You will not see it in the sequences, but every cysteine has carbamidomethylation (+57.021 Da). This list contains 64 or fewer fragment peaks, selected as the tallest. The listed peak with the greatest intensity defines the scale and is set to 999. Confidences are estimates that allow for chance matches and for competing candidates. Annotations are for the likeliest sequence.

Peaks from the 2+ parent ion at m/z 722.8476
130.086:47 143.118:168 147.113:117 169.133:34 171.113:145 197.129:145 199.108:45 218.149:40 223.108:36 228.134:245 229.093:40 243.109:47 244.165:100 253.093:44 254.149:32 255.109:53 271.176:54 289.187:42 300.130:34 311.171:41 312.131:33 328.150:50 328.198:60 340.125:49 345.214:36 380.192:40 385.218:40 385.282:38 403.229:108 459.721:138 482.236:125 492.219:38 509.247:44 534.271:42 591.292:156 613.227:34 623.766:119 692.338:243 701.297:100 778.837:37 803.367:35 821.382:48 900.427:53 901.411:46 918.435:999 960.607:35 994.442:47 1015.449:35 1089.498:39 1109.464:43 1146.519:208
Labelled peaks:
  130.086 y1-NH3
  143.118 a2
  147.113 y1
  171.113 b2
  218.149 y2
  228.134 b3
  229.093 int. GGN
  243.109 int. GAGG
  271.176 y3-H2O
  289.187 y3
  300.130 int. AGGN
  328.150 int. PET
  385.218 y4-H2O
  403.229 y4
  459.721 y9++
  509.247 b7-H2O
  534.271 y5
  591.292 y6
  692.338 y7
  803.367 y8-H2O
  821.382 y8
  900.427 y9-H2O
  901.411 y9-NH3
  918.435 y9
  1015.449 y10-NH3
  1089.498 y11
  1146.519 y12
Proposed sequence: GLGAGGNPETGMNAAK (firm, 99%)
Molecular formula: C58H97N19O22S | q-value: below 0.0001 | Source protein: Cell division protein ftsZ (KK1_046859, A0A151UII9) | Measured neutral mass: 1443.681 Da | Stretches of unproven order: G1-L2, G6-N7

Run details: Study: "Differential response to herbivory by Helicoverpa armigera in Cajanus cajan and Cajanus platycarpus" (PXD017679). The material is from Cajanus cajan. Sample details: material: leaf. The protease used was trypsin. Instrument: Q Exactive HF.